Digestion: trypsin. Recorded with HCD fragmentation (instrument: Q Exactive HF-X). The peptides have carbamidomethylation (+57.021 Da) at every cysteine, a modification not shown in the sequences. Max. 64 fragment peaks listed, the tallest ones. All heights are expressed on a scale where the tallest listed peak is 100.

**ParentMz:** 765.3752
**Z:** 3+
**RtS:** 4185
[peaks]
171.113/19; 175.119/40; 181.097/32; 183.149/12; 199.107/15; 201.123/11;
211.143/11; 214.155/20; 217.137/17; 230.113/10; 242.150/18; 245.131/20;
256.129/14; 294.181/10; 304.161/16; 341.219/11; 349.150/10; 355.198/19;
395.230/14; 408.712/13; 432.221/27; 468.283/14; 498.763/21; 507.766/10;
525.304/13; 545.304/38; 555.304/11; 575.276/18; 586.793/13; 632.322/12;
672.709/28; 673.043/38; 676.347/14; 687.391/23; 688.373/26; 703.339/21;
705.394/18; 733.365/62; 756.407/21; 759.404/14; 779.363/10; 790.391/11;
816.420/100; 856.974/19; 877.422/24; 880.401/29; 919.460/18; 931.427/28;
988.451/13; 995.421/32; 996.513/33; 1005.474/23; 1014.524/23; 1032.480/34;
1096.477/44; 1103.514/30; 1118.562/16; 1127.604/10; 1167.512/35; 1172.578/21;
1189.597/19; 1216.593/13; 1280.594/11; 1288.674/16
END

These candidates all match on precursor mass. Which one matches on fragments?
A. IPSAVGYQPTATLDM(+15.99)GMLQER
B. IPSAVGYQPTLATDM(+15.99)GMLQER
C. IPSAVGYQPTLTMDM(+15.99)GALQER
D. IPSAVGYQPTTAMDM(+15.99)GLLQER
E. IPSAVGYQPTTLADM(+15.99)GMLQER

The answer is B. Matched b and y ions per candidate: 15 for A, 18 for B, 13 for C, 11 for D and 15 for E.

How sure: very high, 98%
Peaks accounted for: 175.119: y1+ | 304.161: y2+ | 432.221: y3+ | 545.304: y4+ | 676.347: y5+ | 733.365: y6+ | 880.401: y7+ | 995.421: y8+ | 1096.477: y9+ | 1167.512: y10+ | 1280.594: y11+ | 211.143: b2+ | 468.283: b5+ | 525.304: b6+ | 688.373: b7+ | 816.420: b8+ | 1014.524: b10+ | 1127.604: b11+ | 931.427: y8-CH4SO+ | 1032.480: y9-CH4SO+ | 1103.514: y10-CH4SO+ | 1216.593: y11-CH4SO+ | 996.513: b10-H2O+ | 183.149: a2+ | 171.113: internal-AV | 181.097: internal-PT-H2O | 199.107: internal-PT | 217.137: internal-ML-CO | 245.131: internal-ML | 256.129: internal-PSA | 349.150: internal-GYQ | 355.198: internal-PSAV
Probably co-isolated: QIVALQSAIDNMAR, charge 2, m/z 765.41; its peaks: 242.150: b2+ | 341.219: b3+ | 790.391: y7+ | 877.422: y8+ | 1005.474: y9+ | 1118.562: y10+ | 1189.597: y11+ | 1288.674: y12+